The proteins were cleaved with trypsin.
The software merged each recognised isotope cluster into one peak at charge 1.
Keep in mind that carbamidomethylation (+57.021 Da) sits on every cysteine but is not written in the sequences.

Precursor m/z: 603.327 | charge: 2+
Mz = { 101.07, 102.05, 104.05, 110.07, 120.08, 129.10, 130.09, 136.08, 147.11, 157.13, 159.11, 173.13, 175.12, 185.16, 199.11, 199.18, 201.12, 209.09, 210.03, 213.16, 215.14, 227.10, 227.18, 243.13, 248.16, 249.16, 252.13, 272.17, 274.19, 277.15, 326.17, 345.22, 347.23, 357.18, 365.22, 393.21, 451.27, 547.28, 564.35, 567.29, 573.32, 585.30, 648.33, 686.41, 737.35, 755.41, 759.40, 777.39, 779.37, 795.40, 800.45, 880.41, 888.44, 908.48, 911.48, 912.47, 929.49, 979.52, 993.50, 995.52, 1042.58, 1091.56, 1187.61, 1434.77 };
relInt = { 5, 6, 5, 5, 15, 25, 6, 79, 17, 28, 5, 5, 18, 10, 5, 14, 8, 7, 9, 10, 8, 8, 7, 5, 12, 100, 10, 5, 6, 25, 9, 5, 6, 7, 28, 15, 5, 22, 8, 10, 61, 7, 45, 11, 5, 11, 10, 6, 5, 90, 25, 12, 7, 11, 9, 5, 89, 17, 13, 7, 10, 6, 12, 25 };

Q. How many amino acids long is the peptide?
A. 10 residues in total.

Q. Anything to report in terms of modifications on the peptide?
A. No, there is none to report.

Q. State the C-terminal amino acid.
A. K, lysine.

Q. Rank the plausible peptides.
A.
#1 YIENLPEVTK - firm, 99%

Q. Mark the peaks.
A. 147.11 y1, 248.16 y2, 347.23 y3, 573.32 y5, 686.41 y6, 800.45 y7, 929.49 y8, 1042.58 y9, 277.15 b2, 129.10 y1-H2O, 130.09 y1-NH3, 911.48 y8-H2O, 912.47 y8-NH3, 249.16 a2, 173.13 internal VT-CO, 199.11 internal PE-CO, 201.12 internal VT, 209.09 internal PE-H2O, 215.14 internal IE-CO, 227.10 internal PE, 243.13 internal IE, 326.17 internal PEV, 357.18 internal IEN, 102.05 immonium E, 136.08 immonium Y